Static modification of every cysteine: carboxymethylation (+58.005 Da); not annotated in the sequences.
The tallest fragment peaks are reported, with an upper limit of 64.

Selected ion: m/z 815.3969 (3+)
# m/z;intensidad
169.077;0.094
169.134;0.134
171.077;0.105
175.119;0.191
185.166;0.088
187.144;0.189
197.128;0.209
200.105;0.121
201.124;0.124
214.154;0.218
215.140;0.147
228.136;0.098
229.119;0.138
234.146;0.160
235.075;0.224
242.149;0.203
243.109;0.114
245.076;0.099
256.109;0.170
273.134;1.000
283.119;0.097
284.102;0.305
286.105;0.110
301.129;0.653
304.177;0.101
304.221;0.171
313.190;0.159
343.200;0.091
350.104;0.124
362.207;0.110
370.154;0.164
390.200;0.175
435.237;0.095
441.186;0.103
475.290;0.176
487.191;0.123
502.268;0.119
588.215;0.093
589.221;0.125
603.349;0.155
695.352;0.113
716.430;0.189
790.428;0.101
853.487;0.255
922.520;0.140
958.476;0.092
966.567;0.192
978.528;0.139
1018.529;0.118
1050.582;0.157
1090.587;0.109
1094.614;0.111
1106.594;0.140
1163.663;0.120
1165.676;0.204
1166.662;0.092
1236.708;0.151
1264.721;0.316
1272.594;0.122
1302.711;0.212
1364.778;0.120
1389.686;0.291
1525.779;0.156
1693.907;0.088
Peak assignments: y2 = 234.15 | y3 = 362.21 | y4 = 475.29 | y5 = 603.35 | y6 = 716.43 | y7 = 853.49 | y8 = 966.57 | y9 = 1094.61 | y10 = 1165.68 | y11 = 1236.71 | y12 = 1364.78 | y13 = 1525.78 | b2 = 301.13 | b2-H2O = 283.12 | b2-NH3 = 284.10 | b3-H2O = 370.15 | b4-H2O = 441.19 | a2 = 273.13 | int. AAG = 200.11 | int. AGN = 243.11 | int. AQL = 313.19
Peptide matches:
  NWSAAGNAFCQAAQLHLQLQSK (0.99)
PTMs: only the fixed ones | Theoretical neutral mass: 2443.1703 Da | Precursor mass error: -0.6 ppm | Backbone bonds with an ion: 13 of 21 | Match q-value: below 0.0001 | Precursor neutral mass: 2443.169 Da | Residues whose order the peaks leave open: N1-W2, S3-F9, S21-K22

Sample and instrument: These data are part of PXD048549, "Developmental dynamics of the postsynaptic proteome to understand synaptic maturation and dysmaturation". Species listed for the study: Callithrix jacchus and Mus musculus. The sample: health: normal; time: adult; extract: postsynaptic density fraction. Proteolysis was carried out with trypsin. Setup: Q Exactive HF-X, HCD.